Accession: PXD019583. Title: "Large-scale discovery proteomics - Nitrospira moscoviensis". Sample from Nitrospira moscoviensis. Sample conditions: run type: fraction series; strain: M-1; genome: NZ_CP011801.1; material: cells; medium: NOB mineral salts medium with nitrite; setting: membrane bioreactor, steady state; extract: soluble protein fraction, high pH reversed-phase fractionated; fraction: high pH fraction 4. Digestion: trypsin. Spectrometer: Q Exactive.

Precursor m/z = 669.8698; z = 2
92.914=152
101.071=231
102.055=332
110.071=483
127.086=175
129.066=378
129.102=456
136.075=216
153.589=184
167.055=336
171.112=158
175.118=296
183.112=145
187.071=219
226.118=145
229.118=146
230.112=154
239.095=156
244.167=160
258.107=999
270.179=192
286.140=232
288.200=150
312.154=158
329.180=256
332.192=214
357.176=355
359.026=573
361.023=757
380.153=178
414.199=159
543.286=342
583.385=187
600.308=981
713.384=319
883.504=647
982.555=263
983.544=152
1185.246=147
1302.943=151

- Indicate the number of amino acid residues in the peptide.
  Peptide length = 15 residues.

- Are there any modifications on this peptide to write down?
  Modifications to report: none.

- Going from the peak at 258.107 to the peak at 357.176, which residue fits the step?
  A residue mass of 99.068, that of valine (V), matches the observed gap of 99.069.

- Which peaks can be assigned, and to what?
    332.192 y4
  543.286 y6 +PN
  600.308 y7 +G
  883.504 y10 +GLL
  129.066 b2 +AG
  258.107 b3 +E
  357.176 b4 +V
  129.102 y1-H2O
  101.071 a2
  230.112 a3
  329.180 a4
  171.112 int. GL
  187.071 int. GE
  229.118 int. EV
  270.179 int. VGL
  286.140 int. GEV
  102.055 immonium E

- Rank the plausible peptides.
  AGEVVGLLGPNGAGK (confidence 0.99)

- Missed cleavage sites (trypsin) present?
  No site was missed.

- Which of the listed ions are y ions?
  y4, y6, y7 and y10.

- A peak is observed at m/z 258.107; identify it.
  Assignment for m/z 258.107: b3, i.e. the first 3 residues (AGE), charge 1+.